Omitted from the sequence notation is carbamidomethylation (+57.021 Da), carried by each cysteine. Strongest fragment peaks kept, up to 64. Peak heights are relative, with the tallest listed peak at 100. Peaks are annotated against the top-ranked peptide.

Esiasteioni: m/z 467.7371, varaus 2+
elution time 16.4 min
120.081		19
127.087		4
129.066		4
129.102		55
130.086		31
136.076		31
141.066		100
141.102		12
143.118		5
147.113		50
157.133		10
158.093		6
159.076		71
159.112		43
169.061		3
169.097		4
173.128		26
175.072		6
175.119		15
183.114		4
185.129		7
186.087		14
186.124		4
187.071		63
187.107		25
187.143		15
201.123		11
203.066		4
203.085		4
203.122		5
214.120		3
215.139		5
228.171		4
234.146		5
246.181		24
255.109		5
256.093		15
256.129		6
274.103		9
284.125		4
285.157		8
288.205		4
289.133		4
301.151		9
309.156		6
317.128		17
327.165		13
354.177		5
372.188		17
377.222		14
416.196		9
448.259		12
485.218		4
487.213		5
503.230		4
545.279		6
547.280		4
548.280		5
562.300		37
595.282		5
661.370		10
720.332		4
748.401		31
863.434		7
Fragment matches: 147.11 -> y1, 246.18 -> y2, 377.22 -> y3, 448.26 -> y4, 562.30 -> y5, 661.37 -> y6, 748.40 -> y7, 863.43 -> y8, 187.07 -> b2, 274.10 -> b3, 487.21 -> b5, 129.10 -> y1-H2O, 130.09 -> y1-NH3, 228.17 -> y2-H2O, 545.28 -> y5-NH3, 169.06 -> b2-H2O, 256.09 -> b3-H2O, 159.08 -> a2, 158.09 -> NA-CO internal, 159.11 -> SV-CO internal, 169.10 -> SV-H2O internal, 175.07 -> DS-CO internal, 186.09 -> NA internal, 186.12 -> VN-CO internal, 187.11 -> SV internal, 203.07 -> DS internal, 203.09 -> AM internal, 214.12 -> VN internal, 285.16 -> VNA internal, 301.15 -> SVN internal, 317.13 -> NAM internal, 372.19 -> SVNA internal, 416.20 -> VNAM internal
Assignment: ADSVNAMVK
Est. probability: 99%
Close rivals: none found
PTMs: none | Elemental formula: C38H67N11O14S | Calculated mass: 933.4590 Da | Intensity explained: 64% | Bonds covered: 8 of 8 | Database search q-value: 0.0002 | Stretches of unproven order: none

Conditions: The proteins had been digested by trypsin. Which instrument and fragmentation? Q Exactive HF and HCD.